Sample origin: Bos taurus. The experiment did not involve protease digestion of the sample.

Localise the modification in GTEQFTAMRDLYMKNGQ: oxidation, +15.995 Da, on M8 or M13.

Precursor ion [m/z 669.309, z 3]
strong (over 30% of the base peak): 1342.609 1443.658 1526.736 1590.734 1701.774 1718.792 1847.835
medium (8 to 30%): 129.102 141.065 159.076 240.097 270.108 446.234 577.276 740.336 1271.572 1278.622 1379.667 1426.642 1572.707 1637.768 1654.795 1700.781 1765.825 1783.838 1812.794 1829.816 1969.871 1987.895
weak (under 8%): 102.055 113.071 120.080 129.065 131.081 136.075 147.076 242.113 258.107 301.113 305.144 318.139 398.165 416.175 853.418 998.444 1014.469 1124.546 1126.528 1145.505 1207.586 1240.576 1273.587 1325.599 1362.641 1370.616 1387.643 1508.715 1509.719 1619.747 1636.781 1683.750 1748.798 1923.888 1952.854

The modification is assigned to M8: GTEQFTAM(+15.99)RDLYMKNGQ. It is M8, and not M13, that fits y5 at 577.276, y6 at 740.336 and y9 at 1124.546.

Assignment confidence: 0.99
Annotation: 1590.73 -> y13; 1443.66 -> y12; 1718.79 -> y14; 1701.77 -> y14-NH3; 1342.61 -> y11; 1526.74 -> y13-CH4SO; 1847.84 -> y15; 1379.67 -> y12-CH4SO; 1654.80 -> y14-CH4SO; 1829.82 -> y15-H2O; 740.34 -> y6; 1271.57 -> y10; 1700.78 -> y14-H2O; 577.28 -> y5; 1783.84 -> y15-CH4SO; 270.11 -> b3-H2O; 446.23 -> y4; 1426.64 -> y12-NH3; 141.07 -> b2-H2O; 1278.62 -> y11-CH4SO; 159.08 -> b2; 240.10 -> internal EQ-H2O; 131.08 -> a2; 102.06 -> immonium E; 258.11 -> internal EQ; 1124.55 -> y9; 147.08 -> y1; 120.08 -> immonium F; 136.08 -> immonium Y; 1325.60 -> y11-NH3; 318.14 -> y3; 416.18 -> b4; 853.42 -> y7; 398.17 -> b4-H2O; 129.07 -> y1-H2O; 1207.59 -> y10-CH4SO; 301.11 -> y3-NH3